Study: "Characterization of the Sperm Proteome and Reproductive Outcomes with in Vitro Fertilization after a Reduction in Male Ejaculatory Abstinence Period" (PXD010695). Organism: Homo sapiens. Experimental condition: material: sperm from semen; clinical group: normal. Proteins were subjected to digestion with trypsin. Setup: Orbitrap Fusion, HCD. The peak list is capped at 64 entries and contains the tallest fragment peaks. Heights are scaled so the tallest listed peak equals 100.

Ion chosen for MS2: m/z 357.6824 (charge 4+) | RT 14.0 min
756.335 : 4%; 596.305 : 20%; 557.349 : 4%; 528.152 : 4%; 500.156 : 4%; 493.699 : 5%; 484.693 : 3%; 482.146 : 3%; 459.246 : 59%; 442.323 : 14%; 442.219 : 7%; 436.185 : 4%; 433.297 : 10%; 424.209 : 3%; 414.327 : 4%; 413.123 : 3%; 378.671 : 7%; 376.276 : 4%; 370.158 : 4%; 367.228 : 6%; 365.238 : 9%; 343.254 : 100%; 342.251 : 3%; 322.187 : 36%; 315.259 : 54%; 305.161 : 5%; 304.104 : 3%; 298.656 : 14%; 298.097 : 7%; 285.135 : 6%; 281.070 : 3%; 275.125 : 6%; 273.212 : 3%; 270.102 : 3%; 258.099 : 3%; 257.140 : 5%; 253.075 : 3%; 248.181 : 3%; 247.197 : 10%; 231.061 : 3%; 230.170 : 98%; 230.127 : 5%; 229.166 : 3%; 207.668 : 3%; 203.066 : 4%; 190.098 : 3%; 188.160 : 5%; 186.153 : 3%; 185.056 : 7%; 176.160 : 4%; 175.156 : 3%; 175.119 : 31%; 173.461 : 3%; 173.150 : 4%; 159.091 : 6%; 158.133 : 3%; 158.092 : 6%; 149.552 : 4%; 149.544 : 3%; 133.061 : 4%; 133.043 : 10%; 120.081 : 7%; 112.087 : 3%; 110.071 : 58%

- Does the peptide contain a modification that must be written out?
  Yes (a TMT 6/10/11-plex tag on the N-terminus and carbamidomethylation on C5).

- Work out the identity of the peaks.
  175.119 y1 +R, 322.187 y2 +F, 459.246 y3 +H, 230.127 y3^2+, 596.305 y4 +H, 298.656 y4^2+, 756.335 y5 +C[+57.0215], 378.671 y5^2+, 436.185 y6^2+ +D, 493.699 y7^2+ +D, 343.254 b1 +[+229.1629]-L, 442.323 b2 +V, 557.349 b3 +D, 158.092 y1-17, 305.161 y2-17, 442.219 y3-17, 370.158 y5-17^2+, 484.693 y7-18^2+, 315.259 a1, 414.327 a2, 203.066 int DD-28, 231.061 int DD, 257.140 int HF-28, 270.102 int C[+57.0215]H-28, 275.125 int HH, 285.135 int HF, 298.097 int C[+57.0215]H, 413.123 int DC[+57.0215]H, 528.152 int DDC[+57.0215]H, 110.071 immonium H, 112.087 immonium R-17, 120.081 immonium F, 133.043 immonium C(cam), 230.170 whole tag

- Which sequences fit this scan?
  [+229.1629]-LVDDC[+57.0215]HHFR
Conf.: almost certain, 99%

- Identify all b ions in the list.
  b1, b2 and b3.

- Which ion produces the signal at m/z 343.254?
  m/z 343.254: b1, the first residue (L), charge 1+.